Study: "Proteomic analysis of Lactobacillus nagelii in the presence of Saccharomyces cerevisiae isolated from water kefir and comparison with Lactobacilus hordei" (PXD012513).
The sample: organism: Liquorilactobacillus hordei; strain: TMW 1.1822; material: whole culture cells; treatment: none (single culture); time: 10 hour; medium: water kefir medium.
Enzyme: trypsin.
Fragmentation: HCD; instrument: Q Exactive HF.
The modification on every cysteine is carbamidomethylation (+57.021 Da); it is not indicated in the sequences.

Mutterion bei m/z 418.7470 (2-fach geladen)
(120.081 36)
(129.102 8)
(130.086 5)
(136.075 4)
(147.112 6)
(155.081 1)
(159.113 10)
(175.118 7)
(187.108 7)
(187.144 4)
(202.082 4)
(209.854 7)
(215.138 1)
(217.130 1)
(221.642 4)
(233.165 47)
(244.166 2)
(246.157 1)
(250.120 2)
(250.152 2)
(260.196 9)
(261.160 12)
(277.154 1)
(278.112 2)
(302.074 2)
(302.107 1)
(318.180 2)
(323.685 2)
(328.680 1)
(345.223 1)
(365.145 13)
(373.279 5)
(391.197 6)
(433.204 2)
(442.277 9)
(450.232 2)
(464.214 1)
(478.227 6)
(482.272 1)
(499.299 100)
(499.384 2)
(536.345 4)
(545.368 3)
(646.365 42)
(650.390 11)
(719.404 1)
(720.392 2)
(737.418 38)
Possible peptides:
* VSNYILK - secure
Modifications: none
Formula: C39H65N9O11
Calculated monoisotopic mass: 835.4804 Da
Error: -1.1 ppm
Explained intensity: 30%
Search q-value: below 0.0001
Source protein: HTH rpiR-type domain-containing protein (BSQ49_09580, A0A3S6QRQ2)
Residues: 21-27
Species: Liquorilactobacillus hordei
Ions assigned:
y1 147.112
y2 260.196
y3 373.279
y4 536.345
y5 650.390
y6 737.418
b2 187.108
b4 464.214
y1-H2O 129.102
y1-NH3 130.086
y6-H2O 719.404
y6-NH3 720.392
a2 159.113
internal-SNY 365.145
internal-NYI 391.197
internal-SNYI 478.227
imm(Y) 136.075